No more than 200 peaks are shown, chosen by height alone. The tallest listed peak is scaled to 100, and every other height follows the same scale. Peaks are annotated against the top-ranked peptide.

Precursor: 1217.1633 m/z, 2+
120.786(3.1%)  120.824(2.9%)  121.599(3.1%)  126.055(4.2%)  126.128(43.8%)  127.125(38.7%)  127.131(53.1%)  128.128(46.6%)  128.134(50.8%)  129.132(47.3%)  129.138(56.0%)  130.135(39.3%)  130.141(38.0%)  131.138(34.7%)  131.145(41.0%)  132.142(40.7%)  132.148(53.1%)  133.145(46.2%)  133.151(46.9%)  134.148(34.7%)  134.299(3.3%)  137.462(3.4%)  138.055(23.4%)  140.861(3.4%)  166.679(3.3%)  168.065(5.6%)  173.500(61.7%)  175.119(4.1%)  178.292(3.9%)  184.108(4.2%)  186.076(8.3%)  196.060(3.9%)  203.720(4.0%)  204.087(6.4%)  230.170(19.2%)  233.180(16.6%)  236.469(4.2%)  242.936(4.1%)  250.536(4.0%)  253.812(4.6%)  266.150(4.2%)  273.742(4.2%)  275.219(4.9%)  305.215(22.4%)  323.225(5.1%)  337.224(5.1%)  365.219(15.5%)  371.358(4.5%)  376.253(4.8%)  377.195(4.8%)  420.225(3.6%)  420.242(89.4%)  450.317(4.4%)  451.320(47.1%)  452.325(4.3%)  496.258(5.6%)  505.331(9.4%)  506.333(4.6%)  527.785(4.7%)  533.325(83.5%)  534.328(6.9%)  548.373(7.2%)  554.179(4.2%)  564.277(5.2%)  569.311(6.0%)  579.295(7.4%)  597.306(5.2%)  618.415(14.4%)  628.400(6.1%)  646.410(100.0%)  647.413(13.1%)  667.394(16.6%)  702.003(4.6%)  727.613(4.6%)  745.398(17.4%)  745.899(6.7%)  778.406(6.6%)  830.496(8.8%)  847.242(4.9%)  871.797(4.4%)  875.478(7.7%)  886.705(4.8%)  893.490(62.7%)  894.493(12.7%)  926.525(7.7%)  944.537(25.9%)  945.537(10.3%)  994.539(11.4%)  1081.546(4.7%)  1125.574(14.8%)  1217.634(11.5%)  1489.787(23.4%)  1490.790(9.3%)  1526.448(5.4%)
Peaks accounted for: 451.320 y1 +K[+304.2071], 667.394 y3 +SE, 893.490 y5 +PE, 994.539 y6 +T, 1125.574 y7 +M, 1489.787 y11, 745.398 y11^2, 420.242 b1 +[+304.2071]-D, 533.325 b2 +I, 646.410 b3 +L, 830.496 b5 +PS, 944.537 b6 +N, 875.478 y5-18, 628.400 b3-18, 926.525 b6-18, 505.331 a2, 618.415 a3, 266.150 internal PPA, 365.219 internal PPAV, 496.258 internal PPAVM, 564.277 internal PSNPPA, 597.306 internal PPAVMT, 305.215 tag ion, 126.128 reporter ion, 127.125 reporter ion, 127.131 reporter ion, 128.128 reporter ion, 128.134 reporter ion, 129.132 reporter ion, 129.138 reporter ion, 130.135 reporter ion, 130.141 reporter ion, 131.138 reporter ion, 131.145 reporter ion, 132.142 reporter ion, 132.148 reporter ion, 133.145 reporter ion, 133.151 reporter ion, 134.148 reporter ion, 452.325 y1 isotope, 506.333 a2 isotope, 534.328 b2 isotope, 647.413 b3 isotope, 745.899 y11^2 isotope, 894.493 y5 isotope, 945.537 b6 isotope, 1490.790 y11 isotope
Best match: [+304.2071]-DILPSNPPAVMTPESEK[+304.2071] [very strong]
Modifications: a TMTpro tag on the N-terminus and a TMTpro tag on K17
Molecular formula: C95[13C]14H179N21[15N]4O34S
Precursor error: +0.1 ppm
Protein match: Protein KTI12 homolog (Kti12, Q5I0L7)
Location: 175-191
Order not shown by the fragments: P4-S5, P7-V10, P13-E14, S15-E16

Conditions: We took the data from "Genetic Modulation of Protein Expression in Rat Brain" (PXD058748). The sample originates from Rattus norvegicus. Experimental condition: material: whole brain. The peptides result from digestion with trypsin. The measurements used Orbitrap Fusion as the mass spectrometer and HCD for fragmentation.